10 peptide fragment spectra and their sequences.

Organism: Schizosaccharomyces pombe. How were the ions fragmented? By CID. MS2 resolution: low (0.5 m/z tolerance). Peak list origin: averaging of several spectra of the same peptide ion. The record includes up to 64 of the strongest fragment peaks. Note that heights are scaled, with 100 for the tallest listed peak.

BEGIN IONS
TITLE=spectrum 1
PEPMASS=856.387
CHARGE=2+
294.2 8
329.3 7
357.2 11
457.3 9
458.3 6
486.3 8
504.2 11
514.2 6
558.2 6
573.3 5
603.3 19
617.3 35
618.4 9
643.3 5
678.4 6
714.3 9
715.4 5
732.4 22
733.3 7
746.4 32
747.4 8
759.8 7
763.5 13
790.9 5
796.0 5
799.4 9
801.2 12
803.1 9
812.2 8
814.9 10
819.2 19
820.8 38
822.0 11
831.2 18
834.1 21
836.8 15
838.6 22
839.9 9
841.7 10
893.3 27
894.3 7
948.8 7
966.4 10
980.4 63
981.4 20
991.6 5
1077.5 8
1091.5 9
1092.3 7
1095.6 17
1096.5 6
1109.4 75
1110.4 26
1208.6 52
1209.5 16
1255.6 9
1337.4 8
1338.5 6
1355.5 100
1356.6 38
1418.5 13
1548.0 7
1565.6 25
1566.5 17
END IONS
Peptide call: DAGIFVESFEC(+57.02)YFK
Confidence: secure, 99%
Alternatives: nothing close
Intensity explained: 75%
Fragment annotation: 294.2 -> y2; 329.3 -> a4; 357.2 -> b4; 457.3 -> y3; 486.3 -> b5-H2O; 504.2 -> b5; 603.3 -> b6; 617.3 -> y4; 618.4 -> y4 iso1; 678.4 -> y10 2+; 714.3 -> b7-H2O; 715.4 -> b7-H2O iso1; 732.4 -> b7; 733.3 -> b7 iso1; 746.4 -> y5; 747.4 -> y5 iso1; 763.5 -> y12 2+; 819.2 -> b8; 893.3 -> y6; 894.3 -> y6 iso1; 966.4 -> b9; 980.4 -> y7; 981.4 -> y7 iso1; 1077.5 -> b10-H2O; 1091.5 -> y8-H2O; 1092.3 -> y8-H2O iso1; 1095.6 -> b10; 1096.5 -> b10 iso1; 1109.4 -> y8; 1110.4 -> y8 iso1; 1208.6 -> y9; 1209.5 -> y9 iso1; 1255.6 -> b11; 1337.4 -> y10-H2O; 1355.5 -> y10; 1356.6 -> y10 iso1; 1418.5 -> b12; 1565.6 -> b13; 1566.5 -> b13 iso1

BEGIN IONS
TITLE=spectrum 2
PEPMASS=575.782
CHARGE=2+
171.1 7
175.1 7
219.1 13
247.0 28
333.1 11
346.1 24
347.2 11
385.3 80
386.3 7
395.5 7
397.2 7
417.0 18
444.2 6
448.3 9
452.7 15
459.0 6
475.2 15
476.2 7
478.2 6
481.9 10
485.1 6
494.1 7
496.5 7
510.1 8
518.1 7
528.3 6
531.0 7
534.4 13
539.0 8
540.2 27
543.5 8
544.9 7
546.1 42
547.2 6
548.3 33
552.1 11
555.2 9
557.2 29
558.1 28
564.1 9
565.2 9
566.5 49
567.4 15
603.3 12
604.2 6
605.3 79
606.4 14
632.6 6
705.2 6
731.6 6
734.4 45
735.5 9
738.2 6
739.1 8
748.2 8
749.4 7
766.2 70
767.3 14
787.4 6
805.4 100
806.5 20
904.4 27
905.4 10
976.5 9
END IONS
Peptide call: DMVAEGYPIR
Confidence: secure, 99%
Alternatives: nothing close
Intensity explained: 69%
Fragment annotation: 175.1 -> y1; 219.1 -> a2; 247.0 -> b2; 346.1 -> b3; 385.3 -> y3; 386.3 -> y3 iso1; 417.0 -> b4; 452.7 -> y8 2+; 528.3 -> b5-H2O; 546.1 -> b5; 547.2 -> b5 iso1; 548.3 -> y4; 566.5 -> precursor-H2O 2+; 603.3 -> b6; 604.2 -> b6 iso1; 605.3 -> y5; 606.4 -> y5 iso1; 734.4 -> y6; 735.5 -> y6 iso1; 738.2 -> a7; 748.2 -> b7-H2O; 766.2 -> b7; 767.3 -> b7 iso1; 787.4 -> y7-H2O; 805.4 -> y7; 806.5 -> y7 iso1; 904.4 -> y8; 905.4 -> y8 iso1; 976.5 -> b9

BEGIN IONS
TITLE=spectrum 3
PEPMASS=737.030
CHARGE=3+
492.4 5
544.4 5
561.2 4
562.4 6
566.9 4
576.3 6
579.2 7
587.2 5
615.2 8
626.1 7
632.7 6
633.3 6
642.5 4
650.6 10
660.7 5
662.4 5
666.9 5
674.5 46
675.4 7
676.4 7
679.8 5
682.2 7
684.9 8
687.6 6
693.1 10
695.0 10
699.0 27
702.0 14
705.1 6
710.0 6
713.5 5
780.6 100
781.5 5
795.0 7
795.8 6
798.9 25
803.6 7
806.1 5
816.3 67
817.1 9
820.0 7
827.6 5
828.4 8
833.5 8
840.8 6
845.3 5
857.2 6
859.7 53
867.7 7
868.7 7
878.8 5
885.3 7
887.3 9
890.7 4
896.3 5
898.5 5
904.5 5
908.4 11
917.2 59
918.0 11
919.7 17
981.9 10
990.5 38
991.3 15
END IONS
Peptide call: DNFDSAVLPVFHANQM(+15.99)FIK
Confidence: secure, 99%
Alternatives: nothing close
Intensity explained: 46%
Fragment annotation: 579.2 -> b5; 674.5 -> y11 2+; 780.6 -> y13 2+; 816.3 -> y14 2+; 859.7 -> y15 2+; 917.2 -> y16 2+; 990.5 -> y17 2+

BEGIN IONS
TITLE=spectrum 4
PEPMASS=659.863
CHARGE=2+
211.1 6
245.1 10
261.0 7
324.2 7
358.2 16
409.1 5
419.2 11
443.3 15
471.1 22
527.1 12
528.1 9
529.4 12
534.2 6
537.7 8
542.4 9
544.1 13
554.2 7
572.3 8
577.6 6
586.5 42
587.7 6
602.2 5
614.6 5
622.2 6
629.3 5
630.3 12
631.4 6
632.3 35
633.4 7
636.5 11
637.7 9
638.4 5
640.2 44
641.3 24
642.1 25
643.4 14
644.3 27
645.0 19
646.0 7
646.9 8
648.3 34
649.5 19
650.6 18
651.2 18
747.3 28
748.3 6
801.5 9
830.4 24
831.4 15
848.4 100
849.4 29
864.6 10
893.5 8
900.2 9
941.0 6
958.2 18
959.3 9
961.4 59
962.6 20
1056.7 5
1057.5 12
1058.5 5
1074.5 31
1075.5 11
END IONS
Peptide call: FPIITVNDMIR
Confidence: secure, 99%
Alternatives: nothing close
Intensity explained: 47%
Fragment annotation: 245.1 -> b2; 358.2 -> b3; 419.2 -> y3; 443.3 -> a4; 471.1 -> b4; 534.2 -> y4; 537.7 -> y9 2+; 554.2 -> b5-H2O; 572.3 -> b5; 586.5 -> y10 2+; 648.3 -> y5; 747.3 -> y6; 748.3 -> y6 iso1; 848.4 -> y7; 849.4 -> y7 iso1; 961.4 -> y8; 962.6 -> y8 iso1; 1057.5 -> y9-NH3; 1058.5 -> y9-NH3 iso1; 1074.5 -> y9; 1075.5 -> y9 iso1

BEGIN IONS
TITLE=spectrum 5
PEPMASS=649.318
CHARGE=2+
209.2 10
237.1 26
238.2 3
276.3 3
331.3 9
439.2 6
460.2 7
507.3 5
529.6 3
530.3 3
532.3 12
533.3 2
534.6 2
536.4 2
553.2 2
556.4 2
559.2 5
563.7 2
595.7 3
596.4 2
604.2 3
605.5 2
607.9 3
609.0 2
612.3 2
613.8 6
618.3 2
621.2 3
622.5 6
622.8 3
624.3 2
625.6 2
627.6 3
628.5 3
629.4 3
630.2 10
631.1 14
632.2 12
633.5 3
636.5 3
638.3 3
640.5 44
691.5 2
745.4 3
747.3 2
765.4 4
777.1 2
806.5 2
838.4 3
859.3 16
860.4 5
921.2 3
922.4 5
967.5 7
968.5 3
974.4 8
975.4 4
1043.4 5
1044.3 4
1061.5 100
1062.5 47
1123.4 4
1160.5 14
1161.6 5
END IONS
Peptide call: HVSDNVWEGVR
Confidence: secure, 99%
Alternatives: nothing close
Intensity explained: 67%
Fragment annotation: 209.2 -> a2; 237.1 -> b2; 331.3 -> y3; 439.2 -> b4; 460.2 -> y4; 553.2 -> b5; 624.3 -> a6; 640.5 -> precursor-H2O 2+; 745.4 -> y6; 838.4 -> b7; 859.3 -> y7; 860.4 -> y7 iso1; 967.5 -> b8; 968.5 -> b8 iso1; 974.4 -> y8; 975.4 -> y8 iso1; 1043.4 -> y9-H2O; 1061.5 -> y9; 1062.5 -> y9 iso1; 1123.4 -> b10; 1160.5 -> y10; 1161.6 -> y10 iso1

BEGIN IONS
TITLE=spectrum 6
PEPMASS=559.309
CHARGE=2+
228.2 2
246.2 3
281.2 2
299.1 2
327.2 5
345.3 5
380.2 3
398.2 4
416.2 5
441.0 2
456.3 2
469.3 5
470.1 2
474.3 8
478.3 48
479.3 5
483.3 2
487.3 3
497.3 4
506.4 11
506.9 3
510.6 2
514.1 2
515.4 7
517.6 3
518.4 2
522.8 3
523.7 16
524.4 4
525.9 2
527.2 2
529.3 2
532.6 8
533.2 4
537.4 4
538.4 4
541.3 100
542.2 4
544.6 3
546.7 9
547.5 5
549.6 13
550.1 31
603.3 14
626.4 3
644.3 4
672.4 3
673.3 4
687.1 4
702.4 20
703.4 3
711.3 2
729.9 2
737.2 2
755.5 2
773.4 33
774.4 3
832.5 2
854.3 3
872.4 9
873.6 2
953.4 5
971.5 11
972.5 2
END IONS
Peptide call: GSTVAVEEVVK
Confidence: secure, 99%
Alternatives: nothing close
Intensity explained: 44%
Fragment annotation: 398.2 -> b5-H2O; 416.2 -> b5; 474.3 -> y4; 478.3 -> y9-H2O 2+; 497.3 -> b6-H2O; 515.4 -> b6; 550.1 -> precursor-H2O 2+; 603.3 -> y5; 626.4 -> b7-H2O; 644.3 -> b7; 702.4 -> y6; 703.4 -> y6 iso1; 773.4 -> y7; 774.4 -> y7 iso1; 872.4 -> b9; 873.6 -> b9 iso1; 953.4 -> b10-H2O; 971.5 -> b10; 972.5 -> b10 iso1

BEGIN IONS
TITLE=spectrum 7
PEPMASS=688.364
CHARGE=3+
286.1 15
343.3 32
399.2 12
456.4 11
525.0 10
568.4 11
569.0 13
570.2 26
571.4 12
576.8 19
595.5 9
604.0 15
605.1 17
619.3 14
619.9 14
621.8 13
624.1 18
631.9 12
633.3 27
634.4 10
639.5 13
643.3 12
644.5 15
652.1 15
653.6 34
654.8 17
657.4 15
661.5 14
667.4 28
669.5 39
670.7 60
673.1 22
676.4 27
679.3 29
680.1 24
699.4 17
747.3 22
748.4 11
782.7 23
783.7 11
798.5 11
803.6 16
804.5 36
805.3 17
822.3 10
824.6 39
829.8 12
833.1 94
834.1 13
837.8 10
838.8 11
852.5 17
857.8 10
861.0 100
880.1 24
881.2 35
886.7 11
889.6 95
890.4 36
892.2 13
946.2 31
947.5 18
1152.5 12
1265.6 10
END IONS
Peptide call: DGLITDELASHIVENLPAR
Confidence: secure, 99%
Alternatives: nothing close
Intensity explained: 43%
Fragment annotation: 286.1 -> b3; 343.3 -> y3; 399.2 -> b4; 456.4 -> y4 or y8 2+; 525.0 -> y9 2+; 570.2 -> y5; 576.8 -> b11 2+; 604.0 -> y11 2+; 633.3 -> b12 2+; 699.4 -> y6; 747.3 -> b14 2+; 782.7 -> y14 2+; 798.5 -> y7; 804.5 -> b15 2+; 833.1 -> y15 2+; 861.0 -> b16 2+; 889.6 -> y16 2+; 946.2 -> y17 2+; 1152.5 -> b11; 1265.6 -> b12

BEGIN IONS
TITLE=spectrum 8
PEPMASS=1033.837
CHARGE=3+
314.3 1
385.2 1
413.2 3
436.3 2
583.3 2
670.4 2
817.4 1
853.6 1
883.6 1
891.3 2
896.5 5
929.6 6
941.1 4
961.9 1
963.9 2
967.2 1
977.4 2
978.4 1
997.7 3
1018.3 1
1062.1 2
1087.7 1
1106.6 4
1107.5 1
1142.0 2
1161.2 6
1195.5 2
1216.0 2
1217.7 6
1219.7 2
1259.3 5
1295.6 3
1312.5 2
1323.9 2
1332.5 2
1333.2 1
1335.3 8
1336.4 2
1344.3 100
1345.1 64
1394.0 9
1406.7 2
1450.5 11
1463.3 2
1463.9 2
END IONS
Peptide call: AEIVPGVLFVDEVHM(+15.99)LDIEC(+57.02)FSFFNR
Confidence: secure, 99%
Alternatives: nothing close
Intensity explained: 65%
Fragment annotation: 413.2 -> b4; 583.3 -> y4; 896.5 -> y22 3+; 929.6 -> y23 3+; 941.1 -> b17 2+; 977.4 -> y7; 978.4 -> y7 iso1; 1062.1 -> b19 2+; 1106.6 -> y8; 1107.5 -> y8 iso1; 1161.2 -> y18 2+; 1216.0 -> b21 2+; 1217.7 -> y19 2+; 1219.7 -> y9; 1259.3 -> b22 2+; 1295.6 -> y21 2+; 1332.5 -> b23 2+; 1335.3 -> y22-H2O 2+; 1344.3 -> y22 2+; 1394.0 -> y23 2+; 1450.5 -> y24 2+

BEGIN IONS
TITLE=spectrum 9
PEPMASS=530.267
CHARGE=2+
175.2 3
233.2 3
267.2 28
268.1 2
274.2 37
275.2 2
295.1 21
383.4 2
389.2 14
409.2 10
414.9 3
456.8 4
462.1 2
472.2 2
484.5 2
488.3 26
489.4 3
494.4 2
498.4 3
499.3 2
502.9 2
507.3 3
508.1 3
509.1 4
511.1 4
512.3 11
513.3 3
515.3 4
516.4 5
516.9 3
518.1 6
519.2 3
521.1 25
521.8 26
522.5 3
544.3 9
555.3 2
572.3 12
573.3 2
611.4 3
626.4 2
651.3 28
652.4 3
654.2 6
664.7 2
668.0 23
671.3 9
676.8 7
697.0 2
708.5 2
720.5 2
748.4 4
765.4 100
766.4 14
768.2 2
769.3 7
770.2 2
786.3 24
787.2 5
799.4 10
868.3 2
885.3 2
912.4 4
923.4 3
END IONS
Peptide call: FFNYVDVR
Confidence: secure, 99%
Alternatives: nothing close
Intensity explained: 71%
Fragment annotation: 175.2 -> y1; 267.2 -> a2; 274.2 -> y2; 295.1 -> b2; 389.2 -> y3; 409.2 -> b3; 456.8 -> y7 2+; 488.3 -> y4; 489.4 -> y4 iso1; 521.1 -> precursor-H2O 2+; 544.3 -> a4; 555.3 -> b4-NH3; 572.3 -> b4; 573.3 -> b4 iso1; 651.3 -> y5; 652.4 -> y5 iso1; 654.2 -> b5-NH3; 671.3 -> b5; 748.4 -> y6-NH3; 765.4 -> y6; 766.4 -> y6 iso1; 769.3 -> b6-NH3; 770.2 -> b6-NH3 iso1; 786.3 -> b6; 787.2 -> b6 iso1; 868.3 -> b7-NH3; 912.4 -> y7

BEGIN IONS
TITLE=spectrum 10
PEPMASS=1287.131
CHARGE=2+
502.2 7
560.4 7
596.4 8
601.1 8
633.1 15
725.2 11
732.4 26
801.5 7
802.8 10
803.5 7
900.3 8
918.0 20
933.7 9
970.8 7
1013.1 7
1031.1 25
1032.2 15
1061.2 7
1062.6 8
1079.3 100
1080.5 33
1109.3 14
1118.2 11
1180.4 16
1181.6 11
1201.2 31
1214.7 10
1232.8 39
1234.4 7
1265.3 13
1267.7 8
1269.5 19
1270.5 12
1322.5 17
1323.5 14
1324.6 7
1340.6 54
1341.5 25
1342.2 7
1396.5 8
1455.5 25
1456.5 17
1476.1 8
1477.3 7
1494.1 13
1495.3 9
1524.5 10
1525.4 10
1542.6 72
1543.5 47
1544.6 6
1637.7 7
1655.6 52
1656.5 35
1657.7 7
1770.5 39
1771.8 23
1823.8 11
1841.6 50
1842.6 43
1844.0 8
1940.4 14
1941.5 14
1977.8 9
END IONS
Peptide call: GDIAYLVADISDC(+57.02)TPGSLEALHQK
Confidence: secure, 99%
Alternatives: nothing close
Intensity explained: 75%
Fragment annotation: 502.2 -> b5-H2O; 596.4 -> y5; 633.1 -> b6; 725.2 -> y6; 732.4 -> b7; 900.3 -> b9-H2O; 918.0 -> b9; 970.8 -> y18 2+; 1013.1 -> b10-H2O; 1031.1 -> b10; 1032.2 -> b10 iso1; 1061.2 -> y10-H2O; 1079.3 -> y10; 1080.5 -> y10 iso1; 1109.3 -> y20 2+; 1118.2 -> b11; 1180.4 -> y11; 1181.6 -> y11 iso1; 1201.2 -> y22 2+; 1322.5 -> y12-H2O; 1323.5 -> y12-H2O iso1; 1340.6 -> y12; 1341.5 -> y12 iso1; 1455.5 -> y13; 1456.5 -> y13 iso1; 1524.5 -> y14-H2O; 1525.4 -> y14-NH3; 1542.6 -> y14; 1543.5 -> y14 iso1; 1637.7 -> y15-H2O; 1655.6 -> y15; 1656.5 -> y15 iso1; 1770.5 -> y16; 1841.6 -> y17; 1842.6 -> y17 iso1; 1977.8 -> b19